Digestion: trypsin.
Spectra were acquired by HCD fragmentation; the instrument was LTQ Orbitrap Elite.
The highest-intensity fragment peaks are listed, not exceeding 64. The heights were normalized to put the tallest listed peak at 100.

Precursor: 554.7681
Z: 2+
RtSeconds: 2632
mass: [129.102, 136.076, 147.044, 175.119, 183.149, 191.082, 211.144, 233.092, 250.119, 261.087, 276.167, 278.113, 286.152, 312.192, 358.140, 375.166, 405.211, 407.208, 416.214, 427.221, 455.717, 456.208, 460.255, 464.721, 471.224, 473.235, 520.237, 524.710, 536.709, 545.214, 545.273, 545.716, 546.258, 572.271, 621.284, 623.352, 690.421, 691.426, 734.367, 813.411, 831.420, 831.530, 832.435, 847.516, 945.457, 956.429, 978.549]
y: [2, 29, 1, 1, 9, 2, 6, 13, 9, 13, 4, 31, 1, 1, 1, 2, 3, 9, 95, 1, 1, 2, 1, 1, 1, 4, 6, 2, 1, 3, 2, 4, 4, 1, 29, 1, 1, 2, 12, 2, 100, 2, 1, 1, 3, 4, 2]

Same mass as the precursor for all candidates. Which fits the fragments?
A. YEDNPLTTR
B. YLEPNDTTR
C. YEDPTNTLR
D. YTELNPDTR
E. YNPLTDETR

It is E, YNPLTDETR.

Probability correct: 99%
Peak identities:
175.119 y1
276.167 y2
405.211 y3
520.237 y4
621.284 y5
734.367 y6
831.420 y7
416.214 y7(2+)
945.457 y8
473.235 y8(2+)
278.113 b2
375.166 b3
813.411 y7-H2O
407.208 y7-H2O(2+)
464.721 y8-NH3(2+)
261.087 b2-NH3
358.140 b3-NH3
471.224 b4-NH3
572.271 b5-NH3
250.119 a2
546.258 precursor-NH3(2+)
183.149 internal PL-CO
211.144 internal PL
312.192 internal PLT
427.221 internal PLTD
136.076 Imm-Y